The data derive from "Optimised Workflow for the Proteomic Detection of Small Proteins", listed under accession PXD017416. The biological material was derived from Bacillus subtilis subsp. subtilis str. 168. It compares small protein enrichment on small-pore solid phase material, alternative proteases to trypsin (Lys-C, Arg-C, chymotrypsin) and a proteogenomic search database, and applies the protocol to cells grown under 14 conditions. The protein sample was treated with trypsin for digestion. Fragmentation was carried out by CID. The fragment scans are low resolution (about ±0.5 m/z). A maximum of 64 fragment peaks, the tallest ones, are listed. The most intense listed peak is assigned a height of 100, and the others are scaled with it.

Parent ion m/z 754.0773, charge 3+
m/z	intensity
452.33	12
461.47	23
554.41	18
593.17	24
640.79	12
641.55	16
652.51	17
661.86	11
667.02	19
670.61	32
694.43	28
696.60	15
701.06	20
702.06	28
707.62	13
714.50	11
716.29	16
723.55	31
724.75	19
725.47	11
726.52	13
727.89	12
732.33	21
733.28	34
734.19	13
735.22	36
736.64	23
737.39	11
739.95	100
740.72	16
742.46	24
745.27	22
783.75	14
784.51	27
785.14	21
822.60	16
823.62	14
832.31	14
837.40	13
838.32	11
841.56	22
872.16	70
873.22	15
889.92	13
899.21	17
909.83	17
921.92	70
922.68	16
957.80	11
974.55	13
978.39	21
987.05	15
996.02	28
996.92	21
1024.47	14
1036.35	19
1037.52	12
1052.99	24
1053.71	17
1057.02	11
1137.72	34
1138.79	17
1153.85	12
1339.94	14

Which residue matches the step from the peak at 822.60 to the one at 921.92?
Delta = 99.32; match: valine (V) (residue mass 99.07).

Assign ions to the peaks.
- 452.33: y4+
- 461.47: y8++
- 554.41: y10++
- 670.61: b12++
- 694.43: y6+
- 822.60: y7+
- 921.92: y8+
- 996.02: y18++
- 1024.47: b9+
- 1052.99: y19++
- 1153.85: b10+

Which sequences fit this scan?
[Carbamyl]-IIVDRLGVDEADVKLEASFK (fairly high)

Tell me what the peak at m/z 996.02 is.
m/z 996.02: y18++, the last 18 residues (VDRLGVDEADVKLEASFK), charge 2+.

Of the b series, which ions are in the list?
b9, b10 and b12.